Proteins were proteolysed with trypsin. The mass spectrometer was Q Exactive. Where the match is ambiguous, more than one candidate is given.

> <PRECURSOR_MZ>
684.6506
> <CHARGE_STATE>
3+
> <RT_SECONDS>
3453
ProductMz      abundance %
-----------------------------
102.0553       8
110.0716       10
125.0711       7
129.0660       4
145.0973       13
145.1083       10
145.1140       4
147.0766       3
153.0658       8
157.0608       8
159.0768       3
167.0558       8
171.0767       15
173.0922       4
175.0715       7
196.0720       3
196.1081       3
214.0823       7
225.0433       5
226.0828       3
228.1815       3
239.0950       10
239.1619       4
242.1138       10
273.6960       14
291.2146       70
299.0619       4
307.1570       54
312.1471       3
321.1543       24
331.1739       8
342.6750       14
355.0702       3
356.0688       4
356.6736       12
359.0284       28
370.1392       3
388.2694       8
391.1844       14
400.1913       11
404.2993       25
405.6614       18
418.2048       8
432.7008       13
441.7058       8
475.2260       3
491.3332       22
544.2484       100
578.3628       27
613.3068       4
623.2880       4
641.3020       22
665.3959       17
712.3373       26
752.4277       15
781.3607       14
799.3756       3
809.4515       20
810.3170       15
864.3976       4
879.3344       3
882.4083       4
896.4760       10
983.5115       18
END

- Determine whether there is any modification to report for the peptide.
  Yes. Present: an iTRAQ 4-plex tag on the N-terminus, phosphorylation on S5 and an iTRAQ 4-plex tag on K19.

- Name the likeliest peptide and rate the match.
  (itraq4)-DASGS(ph)PASTASSGSSSSLK(itraq4)
Match confidence: 0.99

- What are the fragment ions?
  b5-H3PO4 = 544.2484 | y1 = 291.2146 | y4 = 578.3628 | b7-H3PO4 = 712.3373 | y2 = 404.2993 | b6-H3PO4 = 641.3020 | y3 = 491.3332 | y7 = 809.4515 | y9 = 983.5115 | y5 = 665.3959 | y6 = 752.4277 | b7 = 810.3170 | int. TA-CO = 145.0973 | b3-H2O = 400.1913 | y8 = 896.4760 | tag ion = 145.1083 | b3 = 418.2048 | b2 = 331.1739 | int. SS-H2O = 157.0608 | int. SS = 175.0715 | int. TA = 173.0922 | y12-NH3++ = 613.3068 | int. SS-CO = 147.0766 | b8-H2O = 879.3344 | b4 = 475.2260 | b8-H3PO4 = 799.3756 | int. AS = 159.0768

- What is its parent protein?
  Transducin-like enhancer protein 1 (Tle1, Q62440), residues 280 to 298.